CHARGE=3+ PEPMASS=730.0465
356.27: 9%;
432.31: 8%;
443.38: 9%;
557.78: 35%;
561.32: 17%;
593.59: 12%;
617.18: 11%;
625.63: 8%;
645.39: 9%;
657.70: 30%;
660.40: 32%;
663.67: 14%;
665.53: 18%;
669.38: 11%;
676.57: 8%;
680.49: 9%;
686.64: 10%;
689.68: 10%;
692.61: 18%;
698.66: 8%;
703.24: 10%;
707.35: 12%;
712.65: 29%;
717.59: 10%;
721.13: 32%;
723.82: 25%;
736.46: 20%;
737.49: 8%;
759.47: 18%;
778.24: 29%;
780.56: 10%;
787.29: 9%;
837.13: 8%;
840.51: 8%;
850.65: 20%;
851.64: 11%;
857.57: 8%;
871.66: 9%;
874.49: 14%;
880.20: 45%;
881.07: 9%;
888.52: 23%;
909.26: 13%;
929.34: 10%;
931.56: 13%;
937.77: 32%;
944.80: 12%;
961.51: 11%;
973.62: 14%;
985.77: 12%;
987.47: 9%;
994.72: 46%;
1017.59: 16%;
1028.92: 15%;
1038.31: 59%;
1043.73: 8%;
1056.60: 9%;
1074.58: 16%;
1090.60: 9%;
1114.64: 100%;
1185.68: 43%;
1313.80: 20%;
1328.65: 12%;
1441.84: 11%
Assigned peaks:
ion	m/z
y3 +KER	432.31
y4 +E	561.32
y5 +V	660.40
y6 +V	759.47
y7 +E	888.52
y8 +E	1017.59
y9 +P	1114.64
y9^2	557.78
y10 +A	1185.68
y10^2	593.59
y11 +K	1313.80
y11^2	657.70
y12 +Q	1441.84
y12^2	721.13
y13^2 +I	778.24
y15^2 +GF	880.20
y16^2 +D	937.77
y16^3	625.63
y17^2 +N	994.72
y17^3	663.67
y18^2 +S	1038.31
y18^3	692.61
b10	1074.58
b10-H2O	1056.60
Shortlist:
  LSNDGFIQKAPEEVVEKER (99%)
PTMs: none; Monoisotopic mass: 2187.1172 Da; Backbone bonds with an ion: 15 of 18; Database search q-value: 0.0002; Residues whose order the peaks leave open: G5-F6, K17-R19

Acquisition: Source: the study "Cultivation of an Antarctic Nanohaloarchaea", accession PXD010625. Sample conditions: run type: fraction series; organism: Candidatus Nanohaloarchaeum antarcticus with Halorubrum lacusprofundi (enrichment co-culture); material: cells (whole cell protein extract); extract: SDS-PAGE gel slice, in-gel trypsin digest; fraction: gel slice 95-175 kDa. The proteins were cleaved with trypsin. Mass spectrometer used: Orbitrap Fusion Lumos. Fragments were measured at unit resolution, so match them within 0.5 m/z.